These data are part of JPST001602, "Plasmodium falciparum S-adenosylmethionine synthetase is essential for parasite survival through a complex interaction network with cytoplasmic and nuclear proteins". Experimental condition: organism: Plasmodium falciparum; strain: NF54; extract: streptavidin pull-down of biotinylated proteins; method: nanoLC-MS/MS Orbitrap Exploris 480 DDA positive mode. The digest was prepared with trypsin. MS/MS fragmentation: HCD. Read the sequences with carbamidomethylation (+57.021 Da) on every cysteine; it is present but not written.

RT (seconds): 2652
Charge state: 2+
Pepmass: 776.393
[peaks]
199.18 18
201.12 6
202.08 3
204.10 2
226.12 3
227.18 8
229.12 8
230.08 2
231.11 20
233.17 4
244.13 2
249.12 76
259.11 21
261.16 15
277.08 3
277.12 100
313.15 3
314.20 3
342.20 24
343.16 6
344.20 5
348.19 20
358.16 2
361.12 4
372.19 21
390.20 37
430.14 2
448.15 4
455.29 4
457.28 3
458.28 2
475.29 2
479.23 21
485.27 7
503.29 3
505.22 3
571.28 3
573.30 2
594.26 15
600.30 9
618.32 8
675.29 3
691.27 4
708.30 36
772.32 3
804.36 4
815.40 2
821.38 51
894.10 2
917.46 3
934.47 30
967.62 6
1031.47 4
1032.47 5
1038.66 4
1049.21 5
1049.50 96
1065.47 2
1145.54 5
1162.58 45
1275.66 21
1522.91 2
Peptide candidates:
#1 EFLIDILNDMSNK (99%)
Formula: C68H110N16O23S | Matched intensity: 88% | Bonds covered: 10 of 12 | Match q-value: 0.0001
Interpreted peaks: LI-CO internal at 199.18 | ID-CO internal at 201.12 | SN internal at 202.08 | LI internal at 227.18 | ID internal at 229.12 | y2-NH3 at 244.13 | a2 at 249.12 | b2-H2O at 259.11 | y2 at 261.16 | b2 at 277.12 | LID internal at 342.20 | LND internal at 343.16 | y3 at 348.19 | NDM internal at 361.12 | b3-H2O at 372.19 | b3 at 390.20 | NDMS internal at 448.15 | LIDI internal at 455.29 | y4 at 479.23 | b4-H2O at 485.27 | b4 at 503.29 | y5 at 594.26 | b5-H2O at 600.30 | b5 at 618.32 | y6-NH3 at 691.27 | y6 at 708.30 | y7-NH3 at 804.36 | y7 at 821.38 | y8 at 934.47 | y9-NH3 at 1032.47 | y9 at 1049.50 | y10-NH3 at 1145.54 | y10 at 1162.58 | y11 at 1275.66